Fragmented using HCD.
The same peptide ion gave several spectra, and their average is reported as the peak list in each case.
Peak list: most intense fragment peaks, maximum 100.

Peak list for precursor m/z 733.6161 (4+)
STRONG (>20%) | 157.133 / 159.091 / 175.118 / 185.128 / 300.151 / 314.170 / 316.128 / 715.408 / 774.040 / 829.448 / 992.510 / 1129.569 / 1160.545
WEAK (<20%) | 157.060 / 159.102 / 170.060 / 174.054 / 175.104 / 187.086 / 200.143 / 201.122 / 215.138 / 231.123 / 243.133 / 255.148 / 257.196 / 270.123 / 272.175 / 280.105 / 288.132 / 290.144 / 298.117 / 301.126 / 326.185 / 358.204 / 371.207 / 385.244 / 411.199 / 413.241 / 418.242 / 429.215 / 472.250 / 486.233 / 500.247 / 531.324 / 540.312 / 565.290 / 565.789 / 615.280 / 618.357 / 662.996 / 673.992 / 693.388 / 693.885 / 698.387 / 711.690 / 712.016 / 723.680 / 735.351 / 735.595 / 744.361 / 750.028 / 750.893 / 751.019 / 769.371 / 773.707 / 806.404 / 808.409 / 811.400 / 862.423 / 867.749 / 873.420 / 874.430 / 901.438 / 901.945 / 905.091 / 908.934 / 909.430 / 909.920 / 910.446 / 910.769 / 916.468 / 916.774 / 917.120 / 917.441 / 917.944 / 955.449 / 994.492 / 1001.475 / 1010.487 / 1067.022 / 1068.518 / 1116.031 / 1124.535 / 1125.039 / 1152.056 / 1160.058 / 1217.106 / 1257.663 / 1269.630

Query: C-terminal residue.
R, arginine.

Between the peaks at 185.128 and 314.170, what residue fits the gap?
Observed 129.042, residue mass 129.043, matched to glutamate (E).

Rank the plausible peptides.
1) ALEWLADIW[Oxidation]W[Oxidation]DDKKHYNPSLKDR 99%

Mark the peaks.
{"157.133": "a2", "159.091": "immonium W", "175.118": "y1", "185.128": "b2", "201.122": "internal-SL", "215.138": "internal-LE-CO", "243.133": "internal-LE", "257.196": "internal-KK", "288.132": "internal-EW-CO", "290.144": "y2", "298.117": "internal-EW-H2O", "300.151": "internal-LAD", "301.126": "internal-HY", "314.170": "b3", "316.128": "internal-EW", "358.204": "y6^2", "371.207": "internal-WLA", "411.199": "internal-LEW-H2O", "413.241": "internal-LADI", "418.242": "y3", "429.215": "internal-LEW", "472.250": "a4", "486.233": "internal-WLAD", "500.247": "b4", "531.324": "y4", "565.290": "y9^2", "565.789": "y9^2 iso1", "618.357": "y5", "673.992": "y15^3", "693.388": "y11^2", "693.885": "y11^2 iso1", "698.387": "y6-NH3", "711.690": "y16^3", "715.408": "y6", "750.028": "y17^3", "750.893": "y12^2", "773.707": "y18^3", "774.040": "y18^3 iso1", "808.409": "y13^2", "811.400": "y19^3", "829.448": "y7", "873.420": "y20^3", "901.945": "b14^2", "992.510": "y8", "1001.475": "y15-H2O^2", "1010.487": "y15^2", "1067.022": "y16^2", "1116.031": "y17-NH3^2", "1124.535": "y17^2", "1125.039": "y17^2 iso1", "1129.569": "y9", "1160.058": "y18^2", "1160.545": "y18^2 iso1", "1257.663": "y10"}

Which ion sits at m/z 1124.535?
Ion y17^2 is the peak at m/z 1124.535: the last 17 residues (DIWWDDKKHYNPSLKDR), charge 2+.

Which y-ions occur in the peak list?
y1, y2, y3, y4, y5, y6, y7, y8, y9, y10, y11, y12, y13, y15, y16, y17, y18, y19 and y20.